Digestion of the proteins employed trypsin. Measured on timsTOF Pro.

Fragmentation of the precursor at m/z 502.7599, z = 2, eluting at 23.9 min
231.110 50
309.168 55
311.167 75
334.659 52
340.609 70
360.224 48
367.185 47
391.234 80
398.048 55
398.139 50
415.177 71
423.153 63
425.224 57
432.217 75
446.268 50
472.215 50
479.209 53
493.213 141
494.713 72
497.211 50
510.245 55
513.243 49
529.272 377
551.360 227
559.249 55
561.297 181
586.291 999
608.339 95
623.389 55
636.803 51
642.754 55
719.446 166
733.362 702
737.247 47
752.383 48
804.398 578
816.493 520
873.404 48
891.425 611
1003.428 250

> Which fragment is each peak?
432.217: y(4), 529.272: y(5) +P, 586.291: y(6) +G, 733.362: y(7) +F, 367.185: y(7)++, 804.398: y(8) +A, 891.425: y(9) +S

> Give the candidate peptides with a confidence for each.
ISAFGPAGER (99%)

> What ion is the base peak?
Identity of m/z 586.291: y(6) - the last 6 residues (GPAGER), charge 1+.